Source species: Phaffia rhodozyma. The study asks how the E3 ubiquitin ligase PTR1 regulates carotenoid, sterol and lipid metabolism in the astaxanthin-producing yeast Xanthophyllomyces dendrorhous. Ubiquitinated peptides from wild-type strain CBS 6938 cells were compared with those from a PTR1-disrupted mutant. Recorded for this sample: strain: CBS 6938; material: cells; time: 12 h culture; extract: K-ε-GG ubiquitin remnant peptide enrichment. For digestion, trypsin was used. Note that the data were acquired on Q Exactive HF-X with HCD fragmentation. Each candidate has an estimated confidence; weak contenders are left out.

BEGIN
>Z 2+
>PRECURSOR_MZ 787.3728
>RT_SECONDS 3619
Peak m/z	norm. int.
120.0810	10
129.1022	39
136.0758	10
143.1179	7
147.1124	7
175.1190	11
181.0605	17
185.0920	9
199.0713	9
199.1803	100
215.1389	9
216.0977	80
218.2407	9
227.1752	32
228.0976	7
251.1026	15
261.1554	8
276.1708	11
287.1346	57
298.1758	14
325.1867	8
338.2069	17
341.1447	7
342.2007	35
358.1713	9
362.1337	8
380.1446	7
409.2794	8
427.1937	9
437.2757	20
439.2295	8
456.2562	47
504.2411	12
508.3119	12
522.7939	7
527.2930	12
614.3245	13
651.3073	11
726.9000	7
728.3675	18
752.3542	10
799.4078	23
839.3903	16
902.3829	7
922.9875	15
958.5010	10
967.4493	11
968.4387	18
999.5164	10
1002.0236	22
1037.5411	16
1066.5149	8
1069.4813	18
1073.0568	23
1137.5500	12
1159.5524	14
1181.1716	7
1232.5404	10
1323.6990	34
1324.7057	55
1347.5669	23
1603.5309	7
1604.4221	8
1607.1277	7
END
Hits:
1) LIDYTESTFNENK (0.99)
Chemical formula: C69H104N16O26
Calculated monoisotopic mass: 1572.7308 Da
Precursor error: +0.2 ppm
Share of listed intensity explained: 33%
Measured neutral mass: 1572.731 Da
Labelled peaks: F immonium (120.0810), y1-H2O (129.1022), Y immonium (136.0758), y1 (147.1124), a2 (199.1803), b2 (227.1752), y2 (261.1554), b3 (342.2007), int(DYT-H2O) (362.1337), int(DYT) (380.1446), y4 (504.2411), y5 (651.3073), y6 (752.3542), y7 (839.3903), y8 (968.4387), y9 (1069.4813), y10 (1232.5404), y11 (1347.5669)
Apparently also in the isolation window: SQAASAGSTFKPVQSLANSAPPSR [z=3] - y1 (175.1190), b2 (216.0977), b3 (287.1346), b4 (358.1713), y4 (456.2562), y5 (527.2930), y6 (614.3245), y7 (728.3675), y8 (799.4078), y10 (999.5164), y13 (1323.6990)